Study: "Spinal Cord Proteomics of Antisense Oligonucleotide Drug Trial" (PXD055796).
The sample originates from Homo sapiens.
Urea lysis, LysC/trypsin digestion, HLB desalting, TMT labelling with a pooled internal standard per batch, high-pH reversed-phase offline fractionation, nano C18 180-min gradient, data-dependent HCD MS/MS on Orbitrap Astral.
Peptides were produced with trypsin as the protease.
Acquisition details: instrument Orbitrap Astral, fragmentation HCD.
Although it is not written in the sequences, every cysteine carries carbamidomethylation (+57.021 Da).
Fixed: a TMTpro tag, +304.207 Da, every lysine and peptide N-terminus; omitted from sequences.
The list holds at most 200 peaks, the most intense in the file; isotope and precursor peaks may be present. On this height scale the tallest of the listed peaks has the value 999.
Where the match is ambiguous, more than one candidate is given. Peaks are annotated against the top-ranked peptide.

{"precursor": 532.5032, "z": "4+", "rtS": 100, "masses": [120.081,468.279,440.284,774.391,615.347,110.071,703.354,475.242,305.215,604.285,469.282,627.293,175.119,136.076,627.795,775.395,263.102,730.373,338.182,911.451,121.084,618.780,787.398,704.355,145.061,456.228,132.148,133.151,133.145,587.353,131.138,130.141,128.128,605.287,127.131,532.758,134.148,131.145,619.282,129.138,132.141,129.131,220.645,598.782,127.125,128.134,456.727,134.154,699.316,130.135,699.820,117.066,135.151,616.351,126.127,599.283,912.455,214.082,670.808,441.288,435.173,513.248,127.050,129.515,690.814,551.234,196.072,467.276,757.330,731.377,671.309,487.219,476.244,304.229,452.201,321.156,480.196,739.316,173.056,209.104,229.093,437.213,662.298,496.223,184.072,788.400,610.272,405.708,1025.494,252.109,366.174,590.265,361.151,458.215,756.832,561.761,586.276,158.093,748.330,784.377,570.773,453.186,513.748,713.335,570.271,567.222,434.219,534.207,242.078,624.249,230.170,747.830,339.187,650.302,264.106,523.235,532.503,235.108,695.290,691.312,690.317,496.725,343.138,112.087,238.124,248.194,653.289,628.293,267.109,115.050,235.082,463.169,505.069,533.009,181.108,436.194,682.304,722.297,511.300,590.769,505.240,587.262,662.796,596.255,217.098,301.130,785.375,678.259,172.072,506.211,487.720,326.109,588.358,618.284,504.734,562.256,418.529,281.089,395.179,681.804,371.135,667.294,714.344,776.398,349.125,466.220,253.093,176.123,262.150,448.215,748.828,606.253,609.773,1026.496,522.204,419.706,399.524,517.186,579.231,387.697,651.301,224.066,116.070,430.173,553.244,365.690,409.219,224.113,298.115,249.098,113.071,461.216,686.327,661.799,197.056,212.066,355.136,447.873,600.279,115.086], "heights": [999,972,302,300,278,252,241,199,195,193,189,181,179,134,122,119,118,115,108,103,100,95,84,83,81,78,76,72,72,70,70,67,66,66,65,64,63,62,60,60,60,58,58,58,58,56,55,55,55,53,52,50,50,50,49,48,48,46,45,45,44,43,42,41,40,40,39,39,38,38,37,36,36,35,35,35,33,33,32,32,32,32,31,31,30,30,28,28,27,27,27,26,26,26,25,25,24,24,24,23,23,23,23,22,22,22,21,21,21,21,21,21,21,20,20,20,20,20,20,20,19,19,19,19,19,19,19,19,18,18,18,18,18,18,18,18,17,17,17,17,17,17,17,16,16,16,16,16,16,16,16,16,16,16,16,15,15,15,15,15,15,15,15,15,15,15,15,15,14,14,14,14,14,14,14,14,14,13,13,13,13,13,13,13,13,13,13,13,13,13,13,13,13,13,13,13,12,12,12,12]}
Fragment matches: 175.119 y_1 +R, 338.182 y_2 +Y, 475.242 y_3 +H, 238.124 y_3^2+, 604.285 y_4 +E, 703.354 y_5 +V, 774.391 y_6 +A, 387.697 y_6^2+, 911.451 y_7 +H, 456.228 y_7^2+, 1025.494 y_8 +N, 513.248 y_8^2+, 570.271 y_9^2+ +N, 598.782 y_10^2+ +G, 399.524 y_10^3+, 627.293 y_11^2+ +G, 418.529 y_11^3+, 670.808 y_12^2+ +S, 699.316 y_13^2+ +G, 756.832 y_14^2+ +D, 468.279 b_1 +Y, 615.347 b_2 +F, 730.373 b_3 +D, 787.398 b_4 +G, 158.093 y_1-NH3, 321.156 y_2-NH3, 458.215 y_3-NH3, 586.276 y_4-H2O, 587.262 y_4-NH3, 686.327 y_5-NH3, 504.734 y_8-NH3^2+, 561.761 y_9-NH3^2+, 590.265 y_10-NH3^2+, 618.284 y_11-H2O^2+, 618.780 y_11-NH3^2+, 661.799 y_12-H2O^2+, 662.298 y_12-NH3^2+, 690.317 y_13-H2O^2+, 747.830 y_14-H2O^2+, 440.284 a_1, 587.353 a_2, 532.503 precursor^4+, 115.050 int. GG, 117.066 int. GS-CO, 127.050 int. GS-H2O, 145.061 int. GS, 172.072 int. GN, 173.056 int. DG, 181.108 int. HA-CO, 209.104 int. HA, 224.113 int. NH-CO, 229.093 int. NN, 235.108 int. FD-CO, 249.098 int. EH-H2O, 252.109 int. NH, 263.102 int. FD, 267.109 int. EH, 301.130 int. HY, 343.138 int. GGNN, 366.174 int. VEH, 430.173 int. EHY, 437.213 int. HAVE, 110.071 imm H, 112.087 imm R-NH3, 120.081 imm F, 136.076 imm Y, 305.215 intact tag, 126.127 tag reporter, 127.125 tag reporter, 127.131 tag reporter, 128.128 tag reporter, 128.134 tag reporter, 129.131 tag reporter, 129.138 tag reporter, 130.135 tag reporter, 130.141 tag reporter, 131.138 tag reporter, 131.145 tag reporter, 132.141 tag reporter, 132.148 tag reporter, 133.145 tag reporter, 133.151 tag reporter, 134.148 tag reporter, 134.154 tag reporter, 135.151 tag reporter, 121.084 imm F iso1, 176.123 y_1 iso1, 264.106 int. FD iso1, 339.187 y_2 iso1, 441.288 a_1 iso1, 456.727 y_7^2+ iso1, 469.282 b_1 iso1, 476.244 y_3 iso1, 505.240 y_8-NH3^2+ iso1, 513.748 y_8^2+ iso1, 570.773 y_9^2+ iso1, 588.358 a_2 iso1, 590.769 y_10-NH3^2+ iso1, 599.283 y_10^2+ iso1, 605.287 y_4 iso1, 616.351 b_2 iso1, 619.282 y_11-NH3^2+ iso1, 627.795 y_11^2+ iso1, 628.293 y_11^2+ iso2, 662.796 y_12-NH3^2+ iso1, 671.309 y_12^2+ iso1, 699.820 y_13^2+ iso1, 704.355 y_5 iso1, 731.377 b_3 iso1, 748.330 y_14-H2O^2+ iso1, 748.828 y_14-H2O^2+ iso2, 757.330 y_14^2+ iso1, 775.395 y_6 iso1, 776.398 y_6 iso2, 788.400 b_4 iso1, 912.455 y_7 iso1, 1026.496 y_8 iso1
Leading candidate: YFDGSGGNNHAVEHYR
Confidence: high
PTMs: only the fixed ones
Theoretical neutral mass: 2125.9891 Da
Precursor error: -2.5 ppm
Share of listed intensity explained: 84%
Bonds covered: 15 of 15
Protein match: Ubiquitin carboxyl-terminal hydrolase 5 (USP5, P45974)
Organism: Homo sapiens
Precursor neutral mass: 2125.984 Da